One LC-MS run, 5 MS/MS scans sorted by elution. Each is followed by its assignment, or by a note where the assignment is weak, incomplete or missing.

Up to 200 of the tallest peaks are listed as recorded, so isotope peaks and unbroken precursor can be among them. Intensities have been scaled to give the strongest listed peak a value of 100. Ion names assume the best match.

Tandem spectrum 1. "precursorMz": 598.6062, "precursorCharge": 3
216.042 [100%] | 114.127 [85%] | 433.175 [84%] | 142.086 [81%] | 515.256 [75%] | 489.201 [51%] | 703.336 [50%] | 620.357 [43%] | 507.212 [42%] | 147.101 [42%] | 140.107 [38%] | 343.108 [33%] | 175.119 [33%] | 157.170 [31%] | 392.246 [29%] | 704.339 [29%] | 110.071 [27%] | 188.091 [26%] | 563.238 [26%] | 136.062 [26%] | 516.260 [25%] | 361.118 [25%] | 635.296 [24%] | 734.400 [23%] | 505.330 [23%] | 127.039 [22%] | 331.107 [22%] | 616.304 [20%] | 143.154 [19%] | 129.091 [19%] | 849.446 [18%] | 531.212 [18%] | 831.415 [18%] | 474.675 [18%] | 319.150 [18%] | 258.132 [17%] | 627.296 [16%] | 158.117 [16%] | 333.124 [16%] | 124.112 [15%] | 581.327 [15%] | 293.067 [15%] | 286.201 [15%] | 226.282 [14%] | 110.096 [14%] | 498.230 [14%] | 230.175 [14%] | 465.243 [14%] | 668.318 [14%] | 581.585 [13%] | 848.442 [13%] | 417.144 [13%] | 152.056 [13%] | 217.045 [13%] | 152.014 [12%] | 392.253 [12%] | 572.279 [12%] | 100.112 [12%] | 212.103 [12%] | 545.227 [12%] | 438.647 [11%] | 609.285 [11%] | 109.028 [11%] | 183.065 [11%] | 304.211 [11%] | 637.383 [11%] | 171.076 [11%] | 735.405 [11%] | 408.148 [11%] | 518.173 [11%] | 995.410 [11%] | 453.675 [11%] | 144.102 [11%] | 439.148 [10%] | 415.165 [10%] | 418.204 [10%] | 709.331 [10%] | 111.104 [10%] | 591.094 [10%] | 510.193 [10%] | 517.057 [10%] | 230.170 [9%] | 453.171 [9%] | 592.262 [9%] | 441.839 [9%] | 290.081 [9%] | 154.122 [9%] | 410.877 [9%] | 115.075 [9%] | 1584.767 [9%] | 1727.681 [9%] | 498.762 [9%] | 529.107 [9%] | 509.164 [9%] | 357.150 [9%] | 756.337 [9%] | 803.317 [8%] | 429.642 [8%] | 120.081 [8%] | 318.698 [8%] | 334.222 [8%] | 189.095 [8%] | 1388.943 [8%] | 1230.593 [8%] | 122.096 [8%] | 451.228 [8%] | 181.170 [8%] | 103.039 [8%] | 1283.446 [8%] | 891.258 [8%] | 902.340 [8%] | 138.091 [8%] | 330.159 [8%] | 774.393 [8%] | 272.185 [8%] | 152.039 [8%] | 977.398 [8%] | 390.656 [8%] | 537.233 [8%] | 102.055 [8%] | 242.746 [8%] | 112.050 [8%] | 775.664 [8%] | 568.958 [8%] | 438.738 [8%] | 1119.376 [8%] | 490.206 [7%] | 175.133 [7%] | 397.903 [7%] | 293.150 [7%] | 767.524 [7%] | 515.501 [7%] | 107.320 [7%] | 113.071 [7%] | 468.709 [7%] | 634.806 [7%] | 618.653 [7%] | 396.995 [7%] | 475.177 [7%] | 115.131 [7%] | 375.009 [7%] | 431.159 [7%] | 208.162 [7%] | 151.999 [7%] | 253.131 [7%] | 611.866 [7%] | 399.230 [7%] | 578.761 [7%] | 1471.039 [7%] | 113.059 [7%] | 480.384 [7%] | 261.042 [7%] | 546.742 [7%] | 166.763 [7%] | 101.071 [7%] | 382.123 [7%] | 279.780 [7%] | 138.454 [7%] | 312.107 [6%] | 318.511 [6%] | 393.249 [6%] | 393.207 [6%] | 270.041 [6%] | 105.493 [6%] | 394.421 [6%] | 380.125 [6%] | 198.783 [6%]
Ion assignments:
175.119	y_1
418.204	y_3
515.256	y_4
258.132	y_4²⁺
616.304	y_5
703.336	y_6
392.246	b_1
505.330	b_2
620.357	b_3
734.400	b_4
848.442	b_5
498.230	y_4-NH3
831.415	b_5-NH3
102.055	imm. E
216.042	imm. Y(ph)
217.045	imm. Y(ph) 13C
393.249	b_1 13C
516.260	y_4 13C
704.339	y_6 13C
735.405	b_4 13C
Proposed peptide: (tmtpro)-SLDNNY(ph)STPNER (confidence 99%)
Intensity explained: 23%
Residues whose order the peaks leave open: N10-E11

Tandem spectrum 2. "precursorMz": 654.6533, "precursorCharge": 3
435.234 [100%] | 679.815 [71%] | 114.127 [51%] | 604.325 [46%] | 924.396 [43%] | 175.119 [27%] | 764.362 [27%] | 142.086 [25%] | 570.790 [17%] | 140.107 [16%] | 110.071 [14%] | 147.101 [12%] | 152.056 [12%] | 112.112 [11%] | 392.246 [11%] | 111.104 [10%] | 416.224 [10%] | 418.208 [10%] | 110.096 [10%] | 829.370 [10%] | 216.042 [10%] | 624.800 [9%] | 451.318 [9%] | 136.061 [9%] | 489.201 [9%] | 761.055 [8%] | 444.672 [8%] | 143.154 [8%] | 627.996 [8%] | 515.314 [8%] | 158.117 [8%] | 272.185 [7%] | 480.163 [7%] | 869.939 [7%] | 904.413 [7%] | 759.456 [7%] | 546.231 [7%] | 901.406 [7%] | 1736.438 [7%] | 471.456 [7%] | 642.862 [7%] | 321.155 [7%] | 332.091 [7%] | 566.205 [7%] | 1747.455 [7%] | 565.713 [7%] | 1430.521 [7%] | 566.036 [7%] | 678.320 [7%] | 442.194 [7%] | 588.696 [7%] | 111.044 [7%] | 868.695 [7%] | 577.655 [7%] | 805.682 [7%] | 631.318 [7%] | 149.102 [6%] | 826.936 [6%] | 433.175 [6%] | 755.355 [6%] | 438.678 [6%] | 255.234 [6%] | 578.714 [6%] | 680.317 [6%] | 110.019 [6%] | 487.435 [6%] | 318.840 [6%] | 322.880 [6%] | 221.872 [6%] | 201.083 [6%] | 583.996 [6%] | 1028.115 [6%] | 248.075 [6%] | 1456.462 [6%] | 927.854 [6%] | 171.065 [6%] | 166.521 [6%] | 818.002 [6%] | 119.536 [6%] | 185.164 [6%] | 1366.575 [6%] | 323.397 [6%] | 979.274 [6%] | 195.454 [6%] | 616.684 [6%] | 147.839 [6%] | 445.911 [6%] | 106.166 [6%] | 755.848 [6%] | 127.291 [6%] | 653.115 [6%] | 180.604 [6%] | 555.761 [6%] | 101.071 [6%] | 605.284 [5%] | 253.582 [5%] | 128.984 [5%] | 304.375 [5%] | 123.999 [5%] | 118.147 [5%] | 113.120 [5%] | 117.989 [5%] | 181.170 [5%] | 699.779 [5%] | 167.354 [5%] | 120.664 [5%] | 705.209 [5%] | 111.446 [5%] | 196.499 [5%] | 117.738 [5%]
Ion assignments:
175.119	y_1
435.234	y_3
678.320	y_5
679.815	y_10²⁺
392.246	b_1
604.325	b_3
764.362	b_10²⁺
321.155	y_2-NH3
418.208	y_3-NH3
755.355	b_10-H2O²⁺
101.071	imm. Q
216.042	imm. Y(ph)
680.317	y_10²⁺ 13C
Proposed peptide: (tmtpro)-SPDPY(ph)RLAQDPYR (confidence 90%)
Intensity explained: 30%
Residues whose order the peaks leave open: P2-D3, P4-A8, Q9-D10, P11-Y12

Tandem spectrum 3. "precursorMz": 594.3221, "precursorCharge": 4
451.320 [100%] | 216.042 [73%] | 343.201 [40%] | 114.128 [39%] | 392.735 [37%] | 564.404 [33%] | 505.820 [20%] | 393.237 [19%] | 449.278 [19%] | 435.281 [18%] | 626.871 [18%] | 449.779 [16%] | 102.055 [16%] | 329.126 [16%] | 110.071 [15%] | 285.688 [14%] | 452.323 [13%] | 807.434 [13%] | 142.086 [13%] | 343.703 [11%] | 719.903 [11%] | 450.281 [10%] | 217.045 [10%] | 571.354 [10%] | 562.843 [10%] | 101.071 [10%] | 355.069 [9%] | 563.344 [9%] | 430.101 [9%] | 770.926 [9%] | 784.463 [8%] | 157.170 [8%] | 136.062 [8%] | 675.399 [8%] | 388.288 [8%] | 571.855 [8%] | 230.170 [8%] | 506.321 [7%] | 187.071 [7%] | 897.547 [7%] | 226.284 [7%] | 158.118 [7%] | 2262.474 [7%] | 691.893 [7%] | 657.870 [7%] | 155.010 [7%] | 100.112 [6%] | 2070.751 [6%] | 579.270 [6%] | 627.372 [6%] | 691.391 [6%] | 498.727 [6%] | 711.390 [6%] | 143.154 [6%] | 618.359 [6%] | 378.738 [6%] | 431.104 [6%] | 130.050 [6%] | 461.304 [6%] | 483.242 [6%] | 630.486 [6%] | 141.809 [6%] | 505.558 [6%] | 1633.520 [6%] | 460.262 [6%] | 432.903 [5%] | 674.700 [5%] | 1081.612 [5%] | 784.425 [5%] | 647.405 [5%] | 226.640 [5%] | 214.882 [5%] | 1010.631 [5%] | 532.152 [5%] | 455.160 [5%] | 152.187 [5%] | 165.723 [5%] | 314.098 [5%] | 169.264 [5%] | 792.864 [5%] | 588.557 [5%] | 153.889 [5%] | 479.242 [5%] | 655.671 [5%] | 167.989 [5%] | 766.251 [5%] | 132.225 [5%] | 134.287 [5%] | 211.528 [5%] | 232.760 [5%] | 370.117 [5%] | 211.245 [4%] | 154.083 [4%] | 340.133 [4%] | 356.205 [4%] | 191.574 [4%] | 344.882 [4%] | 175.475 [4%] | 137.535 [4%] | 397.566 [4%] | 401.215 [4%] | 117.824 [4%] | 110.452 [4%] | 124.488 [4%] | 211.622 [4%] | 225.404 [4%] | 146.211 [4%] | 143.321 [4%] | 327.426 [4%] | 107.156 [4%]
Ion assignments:
451.320	y_1
647.405	b_4
784.463	b_5
392.735	b_5²⁺
897.547	b_6
449.278	b_6²⁺
1010.631	b_7
505.820	b_7²⁺
102.055	imm. E
110.071	imm. H
393.237	b_5²⁺ 13C
449.779	b_6²⁺ 13C
450.281	b_6²⁺ 13C2
452.323	y_1 13C
506.321	b_7²⁺ 13C
Proposed peptide: (tmtpro)-GLATHILVGSVTC(cam)ET(ph)K(tmtpro) (confidence 50%) / (tmtpro)-GLATHILVGSVT(ph)C(cam)ETK(tmtpro) (confidence 20%) / (tmtpro)-GLATHILVGS(ph)VTC(cam)ETK(tmtpro) (confidence 15%)
The doubt is over which residue is modified.

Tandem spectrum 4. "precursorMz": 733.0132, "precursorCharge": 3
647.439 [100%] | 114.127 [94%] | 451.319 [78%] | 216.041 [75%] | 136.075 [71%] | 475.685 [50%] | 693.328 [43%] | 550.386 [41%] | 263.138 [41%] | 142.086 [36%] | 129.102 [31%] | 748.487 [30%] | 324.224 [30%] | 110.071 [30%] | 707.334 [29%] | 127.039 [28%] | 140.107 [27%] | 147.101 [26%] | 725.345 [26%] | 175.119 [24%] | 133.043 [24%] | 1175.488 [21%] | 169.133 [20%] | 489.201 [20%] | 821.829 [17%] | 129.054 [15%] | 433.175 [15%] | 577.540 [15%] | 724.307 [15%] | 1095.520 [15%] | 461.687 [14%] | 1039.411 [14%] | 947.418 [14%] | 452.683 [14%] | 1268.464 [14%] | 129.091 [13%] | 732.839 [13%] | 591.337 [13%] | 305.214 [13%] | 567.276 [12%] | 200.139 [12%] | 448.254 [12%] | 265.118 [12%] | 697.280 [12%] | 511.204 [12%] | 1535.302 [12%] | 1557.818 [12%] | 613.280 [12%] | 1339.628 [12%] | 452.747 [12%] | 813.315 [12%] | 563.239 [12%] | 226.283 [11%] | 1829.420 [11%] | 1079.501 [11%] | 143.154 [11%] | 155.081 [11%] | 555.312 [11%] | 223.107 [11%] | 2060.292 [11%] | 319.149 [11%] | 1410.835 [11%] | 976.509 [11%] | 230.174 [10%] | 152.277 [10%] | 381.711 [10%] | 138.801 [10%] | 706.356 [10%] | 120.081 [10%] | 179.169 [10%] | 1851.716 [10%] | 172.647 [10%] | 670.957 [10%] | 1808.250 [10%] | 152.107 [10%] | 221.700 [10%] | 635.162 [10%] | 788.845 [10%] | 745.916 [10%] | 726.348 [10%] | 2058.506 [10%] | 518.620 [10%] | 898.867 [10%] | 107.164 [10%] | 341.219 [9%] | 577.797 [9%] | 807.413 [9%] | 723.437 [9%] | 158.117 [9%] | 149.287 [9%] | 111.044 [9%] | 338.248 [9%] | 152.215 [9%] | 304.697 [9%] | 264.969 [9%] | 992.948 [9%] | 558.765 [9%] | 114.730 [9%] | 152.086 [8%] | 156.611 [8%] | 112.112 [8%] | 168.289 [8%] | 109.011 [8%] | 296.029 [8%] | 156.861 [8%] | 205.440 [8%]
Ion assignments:
451.319	y_1
550.386	y_2
647.439	y_3
324.224	y_3²⁺
748.487	y_4
567.276	b_2
725.345	b_4
1039.411	b_6
707.334	b_4-H2O
1268.464	b_8-H2O
133.043	imm. C(cam)
136.075	imm. Y
216.041	imm. Y(ph)
305.214	tag ion
726.348	b_4 13C
Proposed peptide: (tmtpro)-M(ox)DGTY(ph)AC(cam)SYTPVK(tmtpro) (confidence 99%)
Intensity explained: 30%
Residues whose order the peaks leave open: M1-D2, G3-T4, Y5-A6, C7-Y9

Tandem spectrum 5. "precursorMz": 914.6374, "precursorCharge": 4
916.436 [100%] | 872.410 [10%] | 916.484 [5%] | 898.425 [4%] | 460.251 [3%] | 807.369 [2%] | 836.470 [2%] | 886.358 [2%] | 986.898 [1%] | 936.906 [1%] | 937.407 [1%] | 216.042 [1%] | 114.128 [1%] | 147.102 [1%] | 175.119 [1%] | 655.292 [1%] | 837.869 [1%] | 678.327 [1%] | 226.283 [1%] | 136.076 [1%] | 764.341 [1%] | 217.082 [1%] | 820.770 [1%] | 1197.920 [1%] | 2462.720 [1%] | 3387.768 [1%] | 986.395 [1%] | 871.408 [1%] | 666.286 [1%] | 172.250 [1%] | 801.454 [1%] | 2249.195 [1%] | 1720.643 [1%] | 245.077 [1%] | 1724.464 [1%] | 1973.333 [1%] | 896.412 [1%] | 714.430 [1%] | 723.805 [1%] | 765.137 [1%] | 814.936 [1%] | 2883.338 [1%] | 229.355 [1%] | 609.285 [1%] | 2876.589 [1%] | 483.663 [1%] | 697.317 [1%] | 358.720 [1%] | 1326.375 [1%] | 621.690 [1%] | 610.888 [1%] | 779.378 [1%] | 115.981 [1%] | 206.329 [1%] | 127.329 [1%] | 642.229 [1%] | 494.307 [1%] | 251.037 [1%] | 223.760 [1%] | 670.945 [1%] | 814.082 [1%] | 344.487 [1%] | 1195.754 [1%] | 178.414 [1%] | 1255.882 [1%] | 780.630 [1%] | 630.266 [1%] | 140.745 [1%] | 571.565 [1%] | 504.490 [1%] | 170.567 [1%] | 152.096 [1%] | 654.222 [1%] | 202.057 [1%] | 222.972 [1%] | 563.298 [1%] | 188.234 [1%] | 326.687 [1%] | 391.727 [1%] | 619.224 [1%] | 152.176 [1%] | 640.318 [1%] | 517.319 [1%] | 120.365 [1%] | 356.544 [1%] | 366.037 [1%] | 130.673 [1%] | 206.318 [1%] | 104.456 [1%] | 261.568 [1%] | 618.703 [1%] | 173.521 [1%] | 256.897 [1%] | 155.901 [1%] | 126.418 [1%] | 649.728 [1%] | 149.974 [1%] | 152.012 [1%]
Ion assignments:
175.119	y_1
916.436	y_15²⁺
764.341	y_13-NH3²⁺
136.076	imm. Y
216.042	imm. Y(ph)
Proposed peptide: (ac)-MSS(ph)PEPPTEPPEPDNPTWSTQPTY(ph)SNLGQIR (confidence 10%) / (ac)-MSS(ph)PEPPTEPPEPDNPTWSTQPTYS(ph)NLGQIR (confidence 5%) / (ac)-MSSPEPPTEPPEPDNPTWSTQPTY(ph)S(ph)NLGQIR (confidence 5%) / (ac)-MSSPEPPTEPPEPDNPTWST(ph)QPTY(ph)SNLGQIR (confidence 5%)
The doubt is over which residue is modified.

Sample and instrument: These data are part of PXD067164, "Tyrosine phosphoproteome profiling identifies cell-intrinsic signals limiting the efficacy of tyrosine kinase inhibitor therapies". The sample was obtained from Homo sapiens. Tyrosine phosphoproteome profiling of tyrosine kinase-driven non-small cell lung cancer cell lines that are tolerant or sensitive to genotype-matched kinase inhibitors (MET, ALK, EGFR), comparing basal and inhibitor-treated phosphotyrosine signaling. Each run is one TMTpro multiplex combining several cell lines and treatment conditions for one driver kinase. The protein sample was treated with trypsin for digestion. Instrument: Orbitrap Exploris 480; fragmentation: HCD.